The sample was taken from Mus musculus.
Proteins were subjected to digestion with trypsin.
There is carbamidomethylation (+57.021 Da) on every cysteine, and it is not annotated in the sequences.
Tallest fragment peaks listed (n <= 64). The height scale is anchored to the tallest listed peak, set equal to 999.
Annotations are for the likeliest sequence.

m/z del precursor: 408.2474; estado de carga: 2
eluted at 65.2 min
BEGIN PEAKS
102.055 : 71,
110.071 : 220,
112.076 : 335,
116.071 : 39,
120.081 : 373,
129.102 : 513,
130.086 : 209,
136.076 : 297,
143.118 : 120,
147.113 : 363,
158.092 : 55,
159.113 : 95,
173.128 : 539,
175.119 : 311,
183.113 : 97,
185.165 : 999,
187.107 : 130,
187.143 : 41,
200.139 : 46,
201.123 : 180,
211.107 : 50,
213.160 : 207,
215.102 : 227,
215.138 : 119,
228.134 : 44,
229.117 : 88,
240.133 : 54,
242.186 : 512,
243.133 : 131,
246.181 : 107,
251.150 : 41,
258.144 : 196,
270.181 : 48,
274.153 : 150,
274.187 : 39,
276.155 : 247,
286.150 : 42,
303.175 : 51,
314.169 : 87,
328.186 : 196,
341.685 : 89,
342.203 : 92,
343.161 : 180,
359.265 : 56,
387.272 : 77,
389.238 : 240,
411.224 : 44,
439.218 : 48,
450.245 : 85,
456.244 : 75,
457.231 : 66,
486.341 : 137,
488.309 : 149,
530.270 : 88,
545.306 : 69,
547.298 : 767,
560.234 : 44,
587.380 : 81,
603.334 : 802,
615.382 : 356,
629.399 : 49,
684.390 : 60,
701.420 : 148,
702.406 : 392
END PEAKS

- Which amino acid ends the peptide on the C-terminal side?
  Lysine, i.e. K.

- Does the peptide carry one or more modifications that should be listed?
  None.

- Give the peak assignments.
  147.113: y1 +K; 276.155: y2 +E; 389.238: y3 +L; 488.309: y4 +V; 603.334: y5 +D; 702.406: y6 +V; 213.160: b2 +LV; 328.186: b3 +D; 129.102: y1-H2O; 130.086: y1-NH3; 258.144: y2-H2O; 684.390: y6-H2O; 185.165: a2; 314.169: VDV internal; 342.203: VLE internal; 457.231: DVLE internal; 102.055: E immonium

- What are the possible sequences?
  LVDVLEK (98%)

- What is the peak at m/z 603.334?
  The ion y5 accounts for m/z 603.334: the last 5 residues (DVLEK), charge 1+.

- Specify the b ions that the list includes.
  b2 and b3.

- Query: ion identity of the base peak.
  Identity of m/z 185.165: a2 - the first 2 residues (LV), charge 1+, minus CO.